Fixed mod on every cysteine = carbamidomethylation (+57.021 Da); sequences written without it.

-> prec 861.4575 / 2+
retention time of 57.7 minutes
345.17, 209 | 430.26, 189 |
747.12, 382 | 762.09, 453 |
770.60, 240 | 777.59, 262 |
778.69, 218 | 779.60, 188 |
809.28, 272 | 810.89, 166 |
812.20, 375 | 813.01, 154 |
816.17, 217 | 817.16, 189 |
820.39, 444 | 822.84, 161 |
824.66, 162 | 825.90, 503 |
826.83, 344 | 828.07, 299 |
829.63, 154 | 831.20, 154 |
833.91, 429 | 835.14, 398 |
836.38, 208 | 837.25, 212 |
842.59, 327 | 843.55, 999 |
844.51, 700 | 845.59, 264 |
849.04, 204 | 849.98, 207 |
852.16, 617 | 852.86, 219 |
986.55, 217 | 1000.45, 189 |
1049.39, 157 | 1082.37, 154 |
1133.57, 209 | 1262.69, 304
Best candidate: APYQEFTDILAKPTK (99%)
Molecular formula: C80H124N18O24; Theoretical neutral mass: 1720.9036 Da; Error: -1.8 ppm; Cleavages seen: 8 of 14; Measured neutral mass: 1720.900 Da
Matched peaks:
| m/z | ion |
|---|---|
| 852.16 | prec-H2O++ |
| 825.90 | y14++ |
| 1262.69 | y11 |
| 777.59 | y13++ |
| 770.60 | y7 |
| 986.55 | y9 |
| 837.25 | b7 |
| 345.17 | y3 |
| 1133.57 | y10 |

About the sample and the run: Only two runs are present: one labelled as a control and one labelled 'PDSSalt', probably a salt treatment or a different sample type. Digestion protease: trypsin. The fragments were produced by CID. Fragments were measured at unit resolution, so match them within 0.5 m/z.